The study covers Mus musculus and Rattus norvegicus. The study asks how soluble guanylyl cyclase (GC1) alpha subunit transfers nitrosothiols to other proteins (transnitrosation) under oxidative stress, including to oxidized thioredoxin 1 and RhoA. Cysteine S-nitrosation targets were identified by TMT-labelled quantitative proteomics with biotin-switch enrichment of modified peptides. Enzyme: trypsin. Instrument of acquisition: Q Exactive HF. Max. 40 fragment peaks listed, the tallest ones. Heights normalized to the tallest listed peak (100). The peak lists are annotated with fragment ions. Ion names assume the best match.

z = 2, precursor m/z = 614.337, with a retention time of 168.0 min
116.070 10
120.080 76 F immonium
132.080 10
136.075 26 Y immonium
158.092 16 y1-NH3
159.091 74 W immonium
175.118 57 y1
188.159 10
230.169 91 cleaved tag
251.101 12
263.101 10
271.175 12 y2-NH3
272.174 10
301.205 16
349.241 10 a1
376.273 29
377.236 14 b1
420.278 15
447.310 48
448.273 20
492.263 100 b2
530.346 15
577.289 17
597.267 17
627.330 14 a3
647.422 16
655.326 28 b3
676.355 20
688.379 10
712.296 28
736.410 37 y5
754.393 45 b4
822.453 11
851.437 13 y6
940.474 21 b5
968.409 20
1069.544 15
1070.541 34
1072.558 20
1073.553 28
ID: (tmt)-FDYVWLR (confidence 0.99)
Formula: C58[13C]4H87N12[15N]O13
Calculated monoisotopic mass: 1226.6651 Da
Matched intensity: 59%
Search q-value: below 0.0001
Order not shown by the fragments: none